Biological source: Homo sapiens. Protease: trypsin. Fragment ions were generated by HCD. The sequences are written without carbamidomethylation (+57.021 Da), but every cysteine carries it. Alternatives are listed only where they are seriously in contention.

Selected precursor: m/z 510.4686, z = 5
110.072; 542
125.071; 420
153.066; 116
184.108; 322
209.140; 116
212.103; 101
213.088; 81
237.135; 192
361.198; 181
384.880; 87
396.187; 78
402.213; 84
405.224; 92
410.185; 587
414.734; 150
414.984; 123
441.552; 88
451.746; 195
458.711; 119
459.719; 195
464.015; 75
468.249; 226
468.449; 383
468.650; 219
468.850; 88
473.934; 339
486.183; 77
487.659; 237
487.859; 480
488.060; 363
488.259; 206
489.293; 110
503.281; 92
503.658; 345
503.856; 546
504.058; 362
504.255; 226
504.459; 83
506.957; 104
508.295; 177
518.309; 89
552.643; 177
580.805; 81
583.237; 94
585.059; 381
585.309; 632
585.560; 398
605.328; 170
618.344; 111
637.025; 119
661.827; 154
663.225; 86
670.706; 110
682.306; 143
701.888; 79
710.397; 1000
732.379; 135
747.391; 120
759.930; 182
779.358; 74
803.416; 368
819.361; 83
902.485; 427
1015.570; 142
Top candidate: NPPDDTGPVHVPLGHIVANEKWR
Confidence in the match: 0.99
Alternatives: none found
Modified residues: none | Chemical formula: C114H174N34O33 | Calculated monoisotopic mass: 2547.2983 Da | Matched intensity: 56% | Bond coverage: 16 of 22 | Protein match: Fanconi anemia core complex-associated protein 24 (FAAP24, Q9BTP7) | Position in protein: 4-26 | Stretches of unproven order: G7-V9, P12-L13, N19-E20, W22-R23
Peak labels:
ion	m/z
y12++	710.397
imm. H	110.072
y22^5 isotope	487.859
y7	902.485
y21^5 isotope	468.449
y6	803.416
y22^5 2nd isotope	488.060
y12+++	473.934
a2	184.108
y22^5	487.659
y21^5	468.249
y21^5 2nd isotope	468.650
y22^5 3rd isotope	488.259
y7++	451.746
y13++	759.930
y2	361.198
y14+++	552.643
y10++	605.328
b13-NH3++	661.827
y8	1015.570
y5	732.379
y20+++	747.391
y17+++	637.025
y3	489.293
y18+++	670.706
y13+++	506.957
b2	212.103
internal-PPDDTG	583.237
internal-PLGH	405.224
internal-PLGHI	518.309
y21^5 3rd isotope	468.850
y9+++	384.880
y6++	402.213
y12-NH3++	701.888
internal-PDDTG	486.183